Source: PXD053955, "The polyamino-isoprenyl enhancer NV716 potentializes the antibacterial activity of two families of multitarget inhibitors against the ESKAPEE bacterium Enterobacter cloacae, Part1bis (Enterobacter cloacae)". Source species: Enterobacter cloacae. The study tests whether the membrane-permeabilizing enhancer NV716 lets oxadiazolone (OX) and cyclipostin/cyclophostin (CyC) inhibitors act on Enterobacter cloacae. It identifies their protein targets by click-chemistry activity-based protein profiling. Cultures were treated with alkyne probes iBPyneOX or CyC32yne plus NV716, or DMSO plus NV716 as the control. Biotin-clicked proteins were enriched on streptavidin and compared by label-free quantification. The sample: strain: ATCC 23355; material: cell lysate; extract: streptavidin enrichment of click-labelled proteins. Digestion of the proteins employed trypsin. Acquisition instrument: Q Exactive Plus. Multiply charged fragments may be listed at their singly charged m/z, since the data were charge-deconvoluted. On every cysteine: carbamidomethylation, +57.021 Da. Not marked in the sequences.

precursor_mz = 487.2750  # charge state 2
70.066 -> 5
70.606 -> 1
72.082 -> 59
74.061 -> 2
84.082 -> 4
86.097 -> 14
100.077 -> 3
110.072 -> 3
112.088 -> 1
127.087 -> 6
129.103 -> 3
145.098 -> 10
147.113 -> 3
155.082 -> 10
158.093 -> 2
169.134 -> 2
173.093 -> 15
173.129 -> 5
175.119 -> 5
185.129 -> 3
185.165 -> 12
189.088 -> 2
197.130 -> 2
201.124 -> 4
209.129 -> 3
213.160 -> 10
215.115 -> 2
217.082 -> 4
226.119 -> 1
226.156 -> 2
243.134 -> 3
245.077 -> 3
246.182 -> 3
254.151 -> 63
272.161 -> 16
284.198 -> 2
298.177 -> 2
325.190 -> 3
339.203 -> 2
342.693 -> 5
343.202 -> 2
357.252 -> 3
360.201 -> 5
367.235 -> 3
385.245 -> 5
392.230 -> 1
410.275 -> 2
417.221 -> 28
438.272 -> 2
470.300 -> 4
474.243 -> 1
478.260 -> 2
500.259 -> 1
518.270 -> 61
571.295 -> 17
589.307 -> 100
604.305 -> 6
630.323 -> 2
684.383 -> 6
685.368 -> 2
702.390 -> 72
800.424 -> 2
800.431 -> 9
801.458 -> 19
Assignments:
mz,ion
175.119,y1
360.201,y4
417.221,y5
518.270,y6
589.307,y7
702.390,y8
801.458,y9
173.093,b2
272.161,b3
385.245,b4
158.093,y1-NH3
215.115,y2-NH3
500.259,y6-H2O
571.295,y7-H2O
684.383,y8-H2O
685.368,y8-NH3
342.693,y8-H2O++
392.230,y9-H2O++
155.082,b2-H2O
254.151,b3-H2O
367.235,b4-H2O
438.272,b5-H2O
145.098,a2
357.252,a4
173.129,int(TV-CO)
185.129,int(LA)
185.165,int(VL-CO)
201.124,int(TV)
213.160,int(VL)
284.198,int(VLA)
72.082,V immonium
74.061,T immonium
86.097,L/I immonium
112.088,R-NH3 immonium
Hits:
1. ATVLATGGAGR | confident, 99%
PTMs: none
Monoisotopic mass: 972.5352 Da
Intensity explained: 86%
Bond coverage: 7 of 10
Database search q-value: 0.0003
Measured neutral mass: 972.535 Da
Order taken from the database: A1-T2, G8-G10